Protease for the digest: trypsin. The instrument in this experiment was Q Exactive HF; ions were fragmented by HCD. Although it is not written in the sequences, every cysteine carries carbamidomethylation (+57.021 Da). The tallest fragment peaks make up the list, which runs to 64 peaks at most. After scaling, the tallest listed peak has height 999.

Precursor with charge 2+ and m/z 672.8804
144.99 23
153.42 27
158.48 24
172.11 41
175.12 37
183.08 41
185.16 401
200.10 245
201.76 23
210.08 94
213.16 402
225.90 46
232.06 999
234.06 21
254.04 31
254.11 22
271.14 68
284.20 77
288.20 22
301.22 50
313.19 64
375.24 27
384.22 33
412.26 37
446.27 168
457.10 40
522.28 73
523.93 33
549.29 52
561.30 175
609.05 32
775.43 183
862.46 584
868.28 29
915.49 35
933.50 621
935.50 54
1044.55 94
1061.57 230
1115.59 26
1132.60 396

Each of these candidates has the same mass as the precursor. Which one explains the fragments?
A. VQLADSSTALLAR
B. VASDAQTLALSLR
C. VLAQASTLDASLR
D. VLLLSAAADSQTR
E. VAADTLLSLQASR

(C)

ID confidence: 99%
Assignments: 172.11 is internal AQ-CO, 175.12 is y1, 185.16 is a2, 200.10 is internal AQ, 213.16 is b2, 271.14 is internal AQA, 284.20 is b3, 288.20 is y2, 313.19 is internal LAQ, 375.24 is y3, 412.26 is b4, 446.27 is y4, 522.28 is y10-H2O²⁺, 561.30 is y5, 775.43 is y7, 862.46 is y8, 915.49 is y9-H2O, 933.50 is y9, 1044.55 is y10-NH3, 1061.57 is y10, 1132.60 is y11